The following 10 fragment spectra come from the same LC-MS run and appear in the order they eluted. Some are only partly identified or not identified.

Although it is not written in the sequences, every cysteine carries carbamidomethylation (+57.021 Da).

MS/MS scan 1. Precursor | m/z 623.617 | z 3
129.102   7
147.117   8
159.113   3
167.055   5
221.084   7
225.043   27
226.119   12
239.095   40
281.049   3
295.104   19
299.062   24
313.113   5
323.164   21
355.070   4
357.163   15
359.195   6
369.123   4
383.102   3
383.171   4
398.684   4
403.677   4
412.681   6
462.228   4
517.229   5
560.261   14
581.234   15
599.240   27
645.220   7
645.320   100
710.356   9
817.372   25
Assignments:
y6	645.32
y6++	323.16
y8	817.37
b4	383.17
b6	599.24
y1-H2O	129.10
y3-NH3	359.20
b6-H2O	581.23
Sequence: TGSHSEPQ(deam)ARGDPGDQTK
Match confidence: 0.60
Close rivals: another sequence or form (confidence 0.40)

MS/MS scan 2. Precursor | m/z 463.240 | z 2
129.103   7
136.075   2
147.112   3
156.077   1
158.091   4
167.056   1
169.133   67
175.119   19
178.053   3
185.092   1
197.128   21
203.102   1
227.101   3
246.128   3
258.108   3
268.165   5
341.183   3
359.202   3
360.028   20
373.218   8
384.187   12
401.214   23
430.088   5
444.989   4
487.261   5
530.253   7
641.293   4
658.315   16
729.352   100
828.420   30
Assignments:
y1	175.12
y3	401.21
y4	530.25
y5	658.32
y6	729.35
y7	828.42
b2	197.13
b3	268.17
y1-NH3	158.09
y3-NH3	384.19
y5-NH3	641.29
a2	169.13
internal-EP	227.10
internal-QE	258.11
Sequence: PVAQEPER
Match confidence: 0.99
Calculated monoisotopic mass: 924.4665 Da; Share of listed intensity explained: 82%; Protein's organism: Homo sapiens

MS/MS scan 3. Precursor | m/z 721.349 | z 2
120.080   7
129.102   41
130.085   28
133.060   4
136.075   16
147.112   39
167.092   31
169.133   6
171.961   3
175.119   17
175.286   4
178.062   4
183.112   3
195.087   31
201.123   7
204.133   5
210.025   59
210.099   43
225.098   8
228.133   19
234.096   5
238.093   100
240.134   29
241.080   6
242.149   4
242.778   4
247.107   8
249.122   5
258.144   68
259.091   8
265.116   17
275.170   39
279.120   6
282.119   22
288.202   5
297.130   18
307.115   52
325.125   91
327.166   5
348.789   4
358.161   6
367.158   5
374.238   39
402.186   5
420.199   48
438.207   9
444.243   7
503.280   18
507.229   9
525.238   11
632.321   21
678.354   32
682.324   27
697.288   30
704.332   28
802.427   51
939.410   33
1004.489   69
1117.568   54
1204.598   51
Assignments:
y1	147.11
y2	275.17
y3	374.24
y4	503.28
y5	632.32
y7	802.43
y9	1004.49
y10	1117.57
y11	1204.60
b2	238.09
b3	325.13
b4	438.21
b5	525.24
b7	697.29
b9	939.41
y1-H2O	129.10
y1-NH3	130.09
y2-NH3	258.14
b3-H2O	307.12
b4-H2O	420.20
b5-H2O	507.23
a2	210.10
a3	297.13
internal-SL-H2O	183.11
internal-SL	201.12
internal-HS	225.10
internal-VQ	228.13
internal-EE-H2O	241.08
internal-EE	259.09
internal-EEV	358.16
Sequence: (carb)-GHSLSDGLEEVQK
Match confidence: 0.90
Calculated monoisotopic mass: 1440.6845 Da; Share of listed intensity explained: 72%; Protein's organism: Homo sapiens

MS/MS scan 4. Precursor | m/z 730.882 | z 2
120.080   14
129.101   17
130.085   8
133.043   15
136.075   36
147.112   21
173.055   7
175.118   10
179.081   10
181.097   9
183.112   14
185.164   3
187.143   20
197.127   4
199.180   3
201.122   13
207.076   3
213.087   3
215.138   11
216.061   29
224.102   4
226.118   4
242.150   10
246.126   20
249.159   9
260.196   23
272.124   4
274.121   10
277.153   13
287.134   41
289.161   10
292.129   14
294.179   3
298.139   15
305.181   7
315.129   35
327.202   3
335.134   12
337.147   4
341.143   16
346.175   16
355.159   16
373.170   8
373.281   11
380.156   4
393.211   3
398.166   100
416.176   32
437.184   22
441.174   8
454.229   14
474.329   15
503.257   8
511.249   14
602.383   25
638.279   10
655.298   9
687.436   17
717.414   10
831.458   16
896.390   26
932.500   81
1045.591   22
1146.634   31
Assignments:
y1	147.11
y2	260.20
y3	373.28
y4	474.33
y6	602.38
y7	717.41
y8	831.46
y9	932.50
y10	1045.59
y11	1146.63
b2	216.06
b3	315.13
b4	416.18
y1-H2O	129.10
y1-NH3	130.09
b4-H2O	398.17
b5-H2O	511.25
a3	287.13
internal-DG	173.06
internal-VT-H2O	183.11
internal-TI-CO	187.14
internal-TI-H2O	197.13
internal-VT	201.12
internal-TI	215.14
Sequence: (carb)-GDVTITNDGATILK
Match confidence: 0.90
Calculated monoisotopic mass: 1459.7518 Da; Share of listed intensity explained: 58%

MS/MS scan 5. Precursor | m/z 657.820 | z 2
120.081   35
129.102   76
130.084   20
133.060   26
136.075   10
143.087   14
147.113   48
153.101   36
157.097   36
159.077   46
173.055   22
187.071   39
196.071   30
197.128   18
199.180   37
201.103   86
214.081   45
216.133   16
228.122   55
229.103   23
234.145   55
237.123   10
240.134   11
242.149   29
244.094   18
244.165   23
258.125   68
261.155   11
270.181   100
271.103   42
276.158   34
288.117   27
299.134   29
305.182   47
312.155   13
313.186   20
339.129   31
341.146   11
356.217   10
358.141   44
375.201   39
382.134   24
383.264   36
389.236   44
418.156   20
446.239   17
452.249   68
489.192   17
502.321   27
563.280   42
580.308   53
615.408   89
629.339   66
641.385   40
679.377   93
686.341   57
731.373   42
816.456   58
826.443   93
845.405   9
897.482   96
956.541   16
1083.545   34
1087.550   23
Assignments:
y1	147.11
y2	234.15
y3	305.18
y4	452.25
y5	580.31
y6	679.38
y7	826.44
y8	897.48
y10	1083.55
b4	418.16
b5	489.19
y1-H2O	129.10
y1-NH3	130.08
y2-H2O	216.13
y5-NH3	563.28
b2-H2O	214.08
b3-H2O	271.10
internal-TGE	288.12
internal-FVQ	375.20
internal-AFVQ	446.24
imm F	120.08
Sequence: (carb)-STGEAFVQFASK
Match confidence: 0.90
Calculated monoisotopic mass: 1313.6252 Da; Share of listed intensity explained: 40%; Protein's organism: Homo sapiens

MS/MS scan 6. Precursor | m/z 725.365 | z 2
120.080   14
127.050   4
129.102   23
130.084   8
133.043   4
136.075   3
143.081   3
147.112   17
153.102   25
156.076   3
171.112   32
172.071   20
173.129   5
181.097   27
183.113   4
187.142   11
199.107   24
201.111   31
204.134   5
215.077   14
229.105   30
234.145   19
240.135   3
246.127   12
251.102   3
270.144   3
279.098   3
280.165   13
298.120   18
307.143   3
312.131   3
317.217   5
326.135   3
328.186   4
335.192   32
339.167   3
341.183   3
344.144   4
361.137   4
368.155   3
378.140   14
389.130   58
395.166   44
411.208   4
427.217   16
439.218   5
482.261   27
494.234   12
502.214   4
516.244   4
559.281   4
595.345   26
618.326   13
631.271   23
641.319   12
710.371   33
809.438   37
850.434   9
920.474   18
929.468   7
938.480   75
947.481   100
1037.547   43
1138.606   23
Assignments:
y1	147.11
y2	234.15
y3	335.19
y4	482.26
y5	595.35
y6	710.37
y7	809.44
y8	938.48
y9	1037.55
y10	1138.61
y11++	618.33
b2	215.08
b3	312.13
y1-H2O	129.10
y1-NH3	130.08
y8-H2O	920.47
b4-H2O	395.17
b5-H2O	494.23
internal-PT-CO	171.11
internal-PT-H2O	181.10
internal-PT	199.11
internal-EVD-H2O	326.14
internal-VEV	328.19
internal-EVD	344.14
internal-PTVE	427.22
imm F	120.08
Sequence: (carb)-GNPTVEVDLFTSK
Match confidence: 0.90
Calculated monoisotopic mass: 1448.7147 Da; Share of listed intensity explained: 56%; Protein's organism: Homo sapiens

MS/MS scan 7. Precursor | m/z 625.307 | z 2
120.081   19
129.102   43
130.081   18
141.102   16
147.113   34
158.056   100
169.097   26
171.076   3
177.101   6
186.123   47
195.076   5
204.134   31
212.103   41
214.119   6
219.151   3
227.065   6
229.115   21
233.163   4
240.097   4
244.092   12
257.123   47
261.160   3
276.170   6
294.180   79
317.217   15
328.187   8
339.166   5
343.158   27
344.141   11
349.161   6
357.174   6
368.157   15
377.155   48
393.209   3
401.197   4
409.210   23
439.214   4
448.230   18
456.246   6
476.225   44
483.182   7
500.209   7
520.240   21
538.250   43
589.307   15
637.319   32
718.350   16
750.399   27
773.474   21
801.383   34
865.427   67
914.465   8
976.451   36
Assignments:
y1	147.11
y2	294.18
y3	409.21
y4	538.25
y5	637.32
y6	750.40
y7	865.43
b1	158.06
b2	257.12
b4	500.21
y1-H2O	129.10
y2-H2O	276.17
y4-H2O	520.24
y8-NH3	976.45
b2-NH3	240.10
b3-NH3	368.16
b4-NH3	483.18
internal-QD	244.09
internal-DLV	328.19
internal-VQD	343.16
internal-QDL	357.17
internal-VQDL	456.25
imm F	120.08
Sequence: (carb)-NVQDLVEDFK
Match confidence: 0.80
Close rivals: another sequence or form (confidence 0.20)

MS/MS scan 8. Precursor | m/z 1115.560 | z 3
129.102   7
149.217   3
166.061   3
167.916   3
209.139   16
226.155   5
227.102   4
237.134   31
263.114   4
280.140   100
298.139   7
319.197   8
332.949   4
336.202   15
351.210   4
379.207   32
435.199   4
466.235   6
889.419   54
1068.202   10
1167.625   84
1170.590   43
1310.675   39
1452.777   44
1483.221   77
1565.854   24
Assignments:
y3	319.20
y9	889.42
y12	1170.59
y15	1452.78
y16	1565.85
y23++	1167.63
y31+++	1068.20
b2	280.14
b3	379.21
b4	466.24
y1-H2O	129.10
a3	351.21
internal-HV-CO	209.14
internal-PK	226.16
internal-EP	227.10
internal-HV	237.13
internal-PEA	298.14
Sequence: (carb)-VHVSEEGTEPEAMLQVLGPKPALPAGTEDTAK
Match confidence: 0.35
Close rivals: another sequence or form (confidence 0.65)

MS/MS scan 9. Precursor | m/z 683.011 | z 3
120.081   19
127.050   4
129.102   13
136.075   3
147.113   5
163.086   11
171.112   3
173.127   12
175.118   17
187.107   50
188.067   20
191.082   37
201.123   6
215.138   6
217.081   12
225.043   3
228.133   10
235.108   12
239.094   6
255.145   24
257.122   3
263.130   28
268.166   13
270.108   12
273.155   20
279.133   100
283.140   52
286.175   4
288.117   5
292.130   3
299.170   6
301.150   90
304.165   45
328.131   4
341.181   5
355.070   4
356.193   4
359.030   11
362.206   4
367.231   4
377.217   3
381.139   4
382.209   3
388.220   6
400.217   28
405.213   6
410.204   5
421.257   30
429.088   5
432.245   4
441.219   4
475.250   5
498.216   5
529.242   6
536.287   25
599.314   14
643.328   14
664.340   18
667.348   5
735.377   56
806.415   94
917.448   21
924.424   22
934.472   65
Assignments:
y1	175.12
y3	421.26
y4	536.29
y5	664.34
y6	735.38
y7	806.42
y8	934.47
b2	188.07
b3	301.15
b4	400.22
b6	599.31
y8-NH3	917.45
b3-H2O	283.14
b4-H2O	382.21
a3	273.16
internal-SL-CO	173.13
internal-SL	201.12
internal-SE	217.08
internal-VQ	228.13
internal-ASE-H2O	270.11
internal-ASE	288.12
internal-VQA	299.17
internal-NLQ	356.19
imm F	120.08
Sequence: (carb)-GSLVQASEANLQAAQDFVR
Match confidence: 0.90
Calculated monoisotopic mass: 2046.0130 Da; Share of listed intensity explained: 56%; Protein's organism: Homo sapiens

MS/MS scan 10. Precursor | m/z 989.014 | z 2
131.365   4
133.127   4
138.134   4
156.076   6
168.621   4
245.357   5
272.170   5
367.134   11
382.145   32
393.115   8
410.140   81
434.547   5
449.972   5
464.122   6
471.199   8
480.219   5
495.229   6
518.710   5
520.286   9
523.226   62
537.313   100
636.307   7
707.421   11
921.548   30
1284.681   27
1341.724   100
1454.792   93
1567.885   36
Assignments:
y2	272.17
y5	537.31
y7	707.42
y9	921.55
y12	1284.68
y13	1341.72
y14	1454.79
y15	1567.89
b3	410.14
b4	523.23
b5	636.31
y5-NH3	520.29
b3-NH3	393.12
a3	382.15
a4	495.23
Sequence: (carb)-DNHLLGTFDLTGIPPAPR
Match confidence: 0.40
Close rivals: another sequence or form (confidence 0.60)

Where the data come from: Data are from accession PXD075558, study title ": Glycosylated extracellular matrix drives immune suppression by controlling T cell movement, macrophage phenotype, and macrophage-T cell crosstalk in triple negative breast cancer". Sample species: Homo sapiens. Protease for the digest: trypsin. Spectra from Q Exactive.